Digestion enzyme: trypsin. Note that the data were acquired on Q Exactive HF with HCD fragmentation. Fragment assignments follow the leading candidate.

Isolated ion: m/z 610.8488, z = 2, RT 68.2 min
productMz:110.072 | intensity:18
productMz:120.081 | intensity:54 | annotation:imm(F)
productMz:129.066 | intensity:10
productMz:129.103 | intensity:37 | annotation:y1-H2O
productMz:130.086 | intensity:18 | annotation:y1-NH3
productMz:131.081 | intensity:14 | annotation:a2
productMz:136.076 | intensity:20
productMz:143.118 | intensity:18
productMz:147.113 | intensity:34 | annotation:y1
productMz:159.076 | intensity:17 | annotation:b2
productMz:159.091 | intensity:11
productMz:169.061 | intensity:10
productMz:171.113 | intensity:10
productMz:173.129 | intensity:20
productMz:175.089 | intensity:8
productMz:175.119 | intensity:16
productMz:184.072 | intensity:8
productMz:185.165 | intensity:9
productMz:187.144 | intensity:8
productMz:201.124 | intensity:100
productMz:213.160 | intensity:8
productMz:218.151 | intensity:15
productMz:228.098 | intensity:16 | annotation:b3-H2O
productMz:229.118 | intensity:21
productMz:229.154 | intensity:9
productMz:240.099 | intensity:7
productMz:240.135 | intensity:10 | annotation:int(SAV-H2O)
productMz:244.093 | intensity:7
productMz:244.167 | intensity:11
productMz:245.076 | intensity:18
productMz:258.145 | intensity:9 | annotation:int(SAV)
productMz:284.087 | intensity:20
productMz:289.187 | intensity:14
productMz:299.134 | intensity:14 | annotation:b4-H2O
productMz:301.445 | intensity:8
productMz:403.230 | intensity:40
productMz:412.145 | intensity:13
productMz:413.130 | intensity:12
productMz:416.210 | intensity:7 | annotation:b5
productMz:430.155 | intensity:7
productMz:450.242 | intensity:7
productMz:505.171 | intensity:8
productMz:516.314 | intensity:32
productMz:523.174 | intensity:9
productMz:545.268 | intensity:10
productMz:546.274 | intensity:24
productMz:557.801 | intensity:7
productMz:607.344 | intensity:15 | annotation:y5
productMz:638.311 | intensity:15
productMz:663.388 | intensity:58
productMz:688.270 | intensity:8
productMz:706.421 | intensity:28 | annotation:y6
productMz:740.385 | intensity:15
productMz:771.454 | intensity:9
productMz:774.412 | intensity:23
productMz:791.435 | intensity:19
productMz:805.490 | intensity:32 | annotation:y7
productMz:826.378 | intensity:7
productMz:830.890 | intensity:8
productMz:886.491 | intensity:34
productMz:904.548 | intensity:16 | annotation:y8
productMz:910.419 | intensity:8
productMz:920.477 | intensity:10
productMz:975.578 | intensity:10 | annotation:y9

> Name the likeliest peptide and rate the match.
ASSAVVVAEFLK
Posterior probability: 99%

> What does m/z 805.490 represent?
m/z: 805.490 | Ion: y7 | Description: the last 7 residues (VVAEFLK), charge 1+

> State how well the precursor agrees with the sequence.
The calculated m/z is 610.8479, so the error is +1.5 ppm.